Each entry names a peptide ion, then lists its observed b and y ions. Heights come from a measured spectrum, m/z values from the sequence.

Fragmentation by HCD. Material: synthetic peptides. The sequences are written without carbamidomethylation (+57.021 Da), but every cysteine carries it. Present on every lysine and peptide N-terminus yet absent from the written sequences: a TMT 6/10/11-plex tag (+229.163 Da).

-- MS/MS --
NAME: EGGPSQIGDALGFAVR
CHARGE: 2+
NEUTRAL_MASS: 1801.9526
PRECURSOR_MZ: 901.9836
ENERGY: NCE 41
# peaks
[175.119, 55%] = y1|[274.187, 6%] = y2|[345.224, 7%] = y3|[359.213, 41%] = b1
[416.234, 23%] = b2|[473.256, 33%] = b3|[492.293, 5%] = y4|[549.314, 12%] = y5
[570.308, 4%] = b4|[657.341, 15%] = b5|[662.398, 6%] = y6|[733.436, 100%] = y7
[785.399, 52%] = b6|[848.462, 5%] = y8|[898.483, 9%] = b7|[905.484, 16%] = y9
[955.505, 5%] = b8|[1018.568, 10%] = y10|[1070.532, 27%] = b9|[1141.569, 10%] = b10
[1146.627, 3%] = y11|[1233.659, 3%] = y12|[1254.653, 3%] = b11|[1311.674, 5%] = b12
[1330.711, 6%] = y13|[1387.733, 4%] = y14|[1444.754, 13%] = y15|[1458.743, 1%] = b13
[1628.848, 3%] = b15

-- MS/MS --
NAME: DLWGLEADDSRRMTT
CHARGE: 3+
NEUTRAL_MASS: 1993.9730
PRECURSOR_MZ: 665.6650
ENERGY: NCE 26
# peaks
[376.198, 100%] = y6++|[433.711, 67%] = y7++|[526.743, 33%] = y9++

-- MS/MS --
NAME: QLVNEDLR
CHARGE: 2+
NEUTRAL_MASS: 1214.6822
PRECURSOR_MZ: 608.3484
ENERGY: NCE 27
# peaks
[175.119, 5%] = y1|[288.203, 100%] = y2|[358.229, 6%] = b1|[403.230, 3%] = y3
[471.313, 3%] = b2|[570.381, 5%] = b3|[646.315, 1%] = y5|[684.424, 1%] = b4
[745.384, 1%] = y6|[813.467, 3%] = b5|[858.468, 3%] = y7|[928.494, 52%] = b6
[1041.578, 2%] = b7

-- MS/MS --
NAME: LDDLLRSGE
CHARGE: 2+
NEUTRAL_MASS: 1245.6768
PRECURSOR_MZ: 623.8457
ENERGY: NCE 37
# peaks
[148.060, 12%] = y1|[205.082, 12%] = y2|[292.114, 4%] = y3|[343.254, 12%] = b1
[448.215, 8%] = y4|[458.281, 32%] = b2|[478.292, 24%] = b6++|[550.319, 8%] = b8++
[561.299, 4%] = y5|[573.308, 100%] = b3|[674.383, 64%] = y6|[686.392, 52%] = b4
[789.410, 32%] = y7|[799.476, 20%] = b5|[904.437, 16%] = y8

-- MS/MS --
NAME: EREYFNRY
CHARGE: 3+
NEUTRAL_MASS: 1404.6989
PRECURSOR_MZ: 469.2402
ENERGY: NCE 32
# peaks
[182.081, 15%] = y1|[258.161, 47%] = b2++|[300.150, 5%] = y4++|[322.682, 28%] = b3++
[338.182, 9%] = y2|[359.213, 23%] = b1|[404.214, 31%] = b4++|[452.225, 64%] = y3
[477.748, 35%] = b5++|[515.314, 1%] = b2|[524.254, 23%] = y7++|[534.769, 62%] = b6++
[599.294, 100%] = y4|[644.357, 1%] = b3|[762.357, 38%] = y5|[891.400, 17%] = y6
[954.488, 2%] = b5|[1068.531, 3%] = b6